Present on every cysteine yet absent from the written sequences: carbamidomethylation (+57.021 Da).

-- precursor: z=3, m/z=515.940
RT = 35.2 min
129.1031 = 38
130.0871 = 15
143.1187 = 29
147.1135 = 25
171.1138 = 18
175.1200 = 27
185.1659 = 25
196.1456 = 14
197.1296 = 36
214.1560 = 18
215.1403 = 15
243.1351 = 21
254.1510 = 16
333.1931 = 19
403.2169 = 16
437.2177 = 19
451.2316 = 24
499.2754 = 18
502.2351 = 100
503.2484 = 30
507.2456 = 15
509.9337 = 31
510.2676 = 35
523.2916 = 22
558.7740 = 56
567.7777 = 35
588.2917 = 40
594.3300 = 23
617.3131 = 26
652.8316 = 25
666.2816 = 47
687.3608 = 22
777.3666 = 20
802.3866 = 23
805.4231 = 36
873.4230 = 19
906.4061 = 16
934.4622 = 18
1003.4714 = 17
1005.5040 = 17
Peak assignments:
| m/z | ion |
|---|---|
| 147.1135 | y1 |
| 333.1931 | y2 |
| 805.4231 | y6 |
| 403.2169 | y6^2+ |
| 934.4622 | y7 |
| 1005.5040 | y8 |
| 567.7777 | y9^2+ |
| 617.3131 | y10^2+ |
| 652.8316 | y11^2+ |
| 129.1031 | y1-H2O |
| 130.0871 | y1-NH3 |
| 558.7740 | y9-H2O^2+ |
| 523.2916 | b5-H2O |
| 594.3300 | b6-H2O |
| 214.1560 | a2 |
| 509.9337 | prec-H2O^3+ |
| 510.2676 | prec-NH3^3+ |
| 143.1187 | internal-AV-CO |
| 171.1138 | internal-AV |
Sequences that fit:
1. QLAVEAESEQKWK	99%
Modified residues: none
Share of listed intensity explained: 47%
From protein: Coatomer subunit beta' (COPB2, P35606)
Protein positions: 659-671

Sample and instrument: The specimen is from Homo sapiens. Frag. method: HCD.